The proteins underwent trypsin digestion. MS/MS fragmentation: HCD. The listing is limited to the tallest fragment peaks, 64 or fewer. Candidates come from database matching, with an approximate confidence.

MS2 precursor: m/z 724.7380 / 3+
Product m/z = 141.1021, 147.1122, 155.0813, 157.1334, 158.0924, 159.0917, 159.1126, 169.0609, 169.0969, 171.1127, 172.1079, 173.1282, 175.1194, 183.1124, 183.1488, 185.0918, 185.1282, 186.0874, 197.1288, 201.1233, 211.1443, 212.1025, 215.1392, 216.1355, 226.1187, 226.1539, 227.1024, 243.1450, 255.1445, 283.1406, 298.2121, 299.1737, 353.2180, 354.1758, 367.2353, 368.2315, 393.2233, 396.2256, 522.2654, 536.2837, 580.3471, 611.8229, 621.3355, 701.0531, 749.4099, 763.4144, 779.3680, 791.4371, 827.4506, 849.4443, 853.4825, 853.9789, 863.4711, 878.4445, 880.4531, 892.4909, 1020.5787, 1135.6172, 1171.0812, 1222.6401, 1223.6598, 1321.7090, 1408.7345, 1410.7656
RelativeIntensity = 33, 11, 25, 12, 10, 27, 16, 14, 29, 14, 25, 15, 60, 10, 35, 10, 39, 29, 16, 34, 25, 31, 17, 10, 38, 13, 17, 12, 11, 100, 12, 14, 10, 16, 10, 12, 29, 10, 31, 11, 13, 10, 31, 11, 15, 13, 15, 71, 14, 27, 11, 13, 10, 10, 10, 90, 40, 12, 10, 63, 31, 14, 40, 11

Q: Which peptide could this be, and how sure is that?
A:
  APGQLALLSVSDKTGLVEFAR, 0.99

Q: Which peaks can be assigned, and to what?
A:
a2	141.1021
PG internal	155.0813
LA-CO internal	157.1334
y1-NH3	158.0924
b2	169.0969
GL internal	171.1127
LS-CO internal	173.1282
y1	175.1194
LS-H2O internal	183.1124
LA internal	185.1282
GQ internal	186.0874
LS internal	201.1233
b3	226.1187
PGQ internal	283.1406
LAL internal	298.2121
GQL internal	299.1737
b4	354.1758
y3	393.2233
y7^2+	396.2256
y4	522.2654
PGQLAL internal	580.3471
y11^2+	611.8229
y5	621.3355
y7	791.4371
y16^2+	853.4825
y16^2+ M+1	853.9789
y8	892.4909
y9	1020.5787
y10	1135.6172
y11	1222.6401
y12	1321.7090
y13	1408.7345

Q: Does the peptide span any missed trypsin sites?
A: The number of missed sites is 1: after K13.

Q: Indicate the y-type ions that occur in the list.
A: y1, y3, y4, y5, y7, y8, y9, y10, y11, y12, y13 and y16.

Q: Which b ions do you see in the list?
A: b2, b3 and b4.

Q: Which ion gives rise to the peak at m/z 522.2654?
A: The peak at m/z 522.2654 belongs to y4, i.e. the last 4 residues (EFAR), charge 1+.